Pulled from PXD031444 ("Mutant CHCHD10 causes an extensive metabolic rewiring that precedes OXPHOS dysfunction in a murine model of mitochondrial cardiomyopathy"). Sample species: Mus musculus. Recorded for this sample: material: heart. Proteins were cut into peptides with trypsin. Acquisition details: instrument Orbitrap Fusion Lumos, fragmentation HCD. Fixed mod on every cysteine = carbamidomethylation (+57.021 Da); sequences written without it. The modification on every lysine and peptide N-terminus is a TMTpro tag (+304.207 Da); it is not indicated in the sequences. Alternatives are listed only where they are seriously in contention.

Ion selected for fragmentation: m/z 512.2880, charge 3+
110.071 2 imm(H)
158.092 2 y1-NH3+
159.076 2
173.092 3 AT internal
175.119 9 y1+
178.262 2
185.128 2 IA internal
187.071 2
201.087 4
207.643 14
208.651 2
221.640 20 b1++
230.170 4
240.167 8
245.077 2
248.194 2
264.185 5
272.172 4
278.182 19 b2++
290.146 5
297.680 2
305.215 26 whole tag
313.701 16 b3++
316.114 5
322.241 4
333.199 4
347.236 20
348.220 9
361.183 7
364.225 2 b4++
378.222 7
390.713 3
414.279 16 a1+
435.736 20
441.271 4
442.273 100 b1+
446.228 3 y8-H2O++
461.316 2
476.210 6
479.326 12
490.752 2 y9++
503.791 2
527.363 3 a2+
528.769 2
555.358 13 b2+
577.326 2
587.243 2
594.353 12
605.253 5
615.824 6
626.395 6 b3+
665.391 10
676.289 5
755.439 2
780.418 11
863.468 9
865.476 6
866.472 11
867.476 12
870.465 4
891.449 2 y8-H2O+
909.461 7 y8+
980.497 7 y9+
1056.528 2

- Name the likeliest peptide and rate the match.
  HIATANMFGIR
Est. probability: 0.95
Not ruled out: none in contention

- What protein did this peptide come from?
  Large ribosomal subunit protein uL16m (Mrpl16, Q99N93), residues 217 to 227.

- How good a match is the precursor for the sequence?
  By calculation the m/z is 512.2876, which means an error of +0.7 ppm.

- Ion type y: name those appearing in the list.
  y1, y8 and y9.